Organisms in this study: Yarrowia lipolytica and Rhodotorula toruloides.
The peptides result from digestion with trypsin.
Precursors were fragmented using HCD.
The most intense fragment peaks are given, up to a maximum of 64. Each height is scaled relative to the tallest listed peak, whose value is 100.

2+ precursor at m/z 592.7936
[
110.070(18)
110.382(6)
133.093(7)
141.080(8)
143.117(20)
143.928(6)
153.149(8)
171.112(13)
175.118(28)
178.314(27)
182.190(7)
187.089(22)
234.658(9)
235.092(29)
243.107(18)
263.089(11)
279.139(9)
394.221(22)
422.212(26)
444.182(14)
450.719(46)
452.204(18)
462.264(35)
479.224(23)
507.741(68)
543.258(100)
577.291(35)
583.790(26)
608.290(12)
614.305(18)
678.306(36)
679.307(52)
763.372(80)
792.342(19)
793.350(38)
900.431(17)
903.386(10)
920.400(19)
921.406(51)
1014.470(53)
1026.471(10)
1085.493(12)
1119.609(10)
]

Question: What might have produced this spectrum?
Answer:
1. VAGGHWDSTVR | 99%

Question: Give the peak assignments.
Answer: 175.118: y1+ | 462.264: y4+ | 577.291: y5+ | 763.372: y6+ | 900.431: y7+ | 450.719: y7++ | 479.224: y8++ | 1014.470: y9+ | 507.741: y9++ | 1085.493: y10+ | 543.258: y10++ | 171.112: b2+ | 422.212: b5+ | 608.290: b6+ | 792.342: b8-H2O+ | 143.117: a2+ | 583.790: prec-H2O++ | 110.070: immonium H

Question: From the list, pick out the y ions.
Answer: y1, y4, y5, y6, y7, y8, y9 and y10.

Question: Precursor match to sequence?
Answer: Referenced to the computed m/z of 592.7940, the error is -0.7 ppm.

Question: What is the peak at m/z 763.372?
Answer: The peak at m/z 763.372 belongs to y6+, i.e. the last 6 residues (WDSTVR), charge 1+.